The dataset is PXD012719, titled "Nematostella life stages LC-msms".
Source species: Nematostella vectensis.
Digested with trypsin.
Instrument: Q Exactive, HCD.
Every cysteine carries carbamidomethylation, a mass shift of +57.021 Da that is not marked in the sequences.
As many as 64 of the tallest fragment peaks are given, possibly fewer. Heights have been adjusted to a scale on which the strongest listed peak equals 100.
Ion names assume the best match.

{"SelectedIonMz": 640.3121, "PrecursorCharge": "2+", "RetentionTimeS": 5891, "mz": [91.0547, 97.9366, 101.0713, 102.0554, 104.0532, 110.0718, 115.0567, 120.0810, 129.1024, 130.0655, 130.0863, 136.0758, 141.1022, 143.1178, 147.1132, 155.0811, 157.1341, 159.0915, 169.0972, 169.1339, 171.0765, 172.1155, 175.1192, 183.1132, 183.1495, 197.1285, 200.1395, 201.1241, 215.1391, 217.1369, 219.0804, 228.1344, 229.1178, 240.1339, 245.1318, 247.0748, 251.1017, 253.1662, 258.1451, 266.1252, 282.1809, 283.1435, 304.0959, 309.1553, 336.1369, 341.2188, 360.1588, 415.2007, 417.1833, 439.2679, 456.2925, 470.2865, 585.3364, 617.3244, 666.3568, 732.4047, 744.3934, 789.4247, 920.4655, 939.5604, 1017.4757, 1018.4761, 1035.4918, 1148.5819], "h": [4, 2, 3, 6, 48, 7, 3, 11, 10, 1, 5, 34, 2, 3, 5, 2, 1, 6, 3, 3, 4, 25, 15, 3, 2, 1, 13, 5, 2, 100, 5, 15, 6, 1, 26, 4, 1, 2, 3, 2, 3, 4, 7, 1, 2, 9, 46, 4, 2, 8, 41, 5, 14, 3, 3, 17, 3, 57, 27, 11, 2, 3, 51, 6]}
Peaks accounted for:
y1: 175.1192
y4: 456.2925
y5: 585.3364
y6: 732.4047
y7: 789.4247
y8: 920.4655
y9: 1035.4918
y10: 1148.5819
b2: 245.1318
b3: 360.1588
y4-17: 439.2679
y9-18: 1017.4757
a2: 217.1369
int(PA-28): 141.1022
int(PA): 169.0972
int(LD-28): 201.1241
int(DM-28): 219.0804
int(LD): 229.1178
int(DM): 247.0748
int(PAI): 282.1809
int(DMG): 304.0959
int(MGF): 336.1369
int(LDMG): 417.1833
imm. E: 102.0554
imm. M: 104.0532
imm. F: 120.0810
y9-18+i: 1018.4761
Best candidate: MLDMGFEPAIR
Reliability: high
Modified residues: none | Formula: C56H90N14O16S2 | Explained intensity: 71% | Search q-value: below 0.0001